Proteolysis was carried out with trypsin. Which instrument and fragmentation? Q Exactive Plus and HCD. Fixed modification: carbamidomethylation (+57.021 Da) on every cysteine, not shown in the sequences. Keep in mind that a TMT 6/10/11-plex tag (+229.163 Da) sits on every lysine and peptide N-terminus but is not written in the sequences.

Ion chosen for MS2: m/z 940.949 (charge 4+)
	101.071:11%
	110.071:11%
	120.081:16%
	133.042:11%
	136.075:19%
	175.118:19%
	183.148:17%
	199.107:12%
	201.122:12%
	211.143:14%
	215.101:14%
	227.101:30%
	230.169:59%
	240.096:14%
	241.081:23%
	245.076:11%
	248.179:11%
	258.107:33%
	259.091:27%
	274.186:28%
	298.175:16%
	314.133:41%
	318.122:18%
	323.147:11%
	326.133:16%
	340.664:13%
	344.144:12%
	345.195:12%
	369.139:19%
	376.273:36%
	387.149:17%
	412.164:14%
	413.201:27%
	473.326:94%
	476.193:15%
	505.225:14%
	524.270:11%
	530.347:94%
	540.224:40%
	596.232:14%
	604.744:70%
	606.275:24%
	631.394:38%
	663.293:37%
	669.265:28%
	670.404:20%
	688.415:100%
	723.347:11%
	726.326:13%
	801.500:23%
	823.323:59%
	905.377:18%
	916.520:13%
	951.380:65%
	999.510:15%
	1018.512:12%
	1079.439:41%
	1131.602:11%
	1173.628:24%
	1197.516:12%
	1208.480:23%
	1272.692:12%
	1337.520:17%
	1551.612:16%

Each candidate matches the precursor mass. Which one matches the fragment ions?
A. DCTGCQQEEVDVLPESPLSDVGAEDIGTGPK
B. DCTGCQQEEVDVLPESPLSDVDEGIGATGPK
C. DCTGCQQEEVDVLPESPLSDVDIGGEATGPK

A
How many b and y ions match? 20 for A, 17 for B and 17 for C.

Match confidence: very high, 99%
Explained peaks: {"688.415": "y5", "473.326": "y2", "530.347": "y3", "951.380": "b6", "823.323": "b5", "230.169": "tag ion", "1079.439": "b7", "314.133": "internal PES", "631.394": "y4", "663.293": "b4", "376.273": "y1", "258.107": "internal QE", "227.101": "internal PE", "259.091": "internal EE", "413.201": "internal PLSD", "1173.628": "y10", "606.275": "b3", "241.081": "internal EE-H2O", "1208.480": "b8", "801.500": "y6", "670.404": "y5-H2O", "369.139": "internal QEE-H2O", "1337.520": "b9", "387.149": "internal QEE", "183.148": "internal LP-CO", "1551.612": "b11", "298.175": "internal SPL", "326.133": "internal EVD-H2O", "999.510": "y18++", "240.096": "internal QE-H2O", "215.101": "internal VD", "211.143": "internal LP", "505.225": "b2", "916.520": "y7", "199.107": "internal PE-CO", "201.122": "internal LS", "1272.692": "y11", "344.144": "internal EVD", "345.195": "b1", "245.076": "internal ED", "524.270": "internal PESPL", "101.071": "Q immonium", "133.042": "C(cam) immonium"}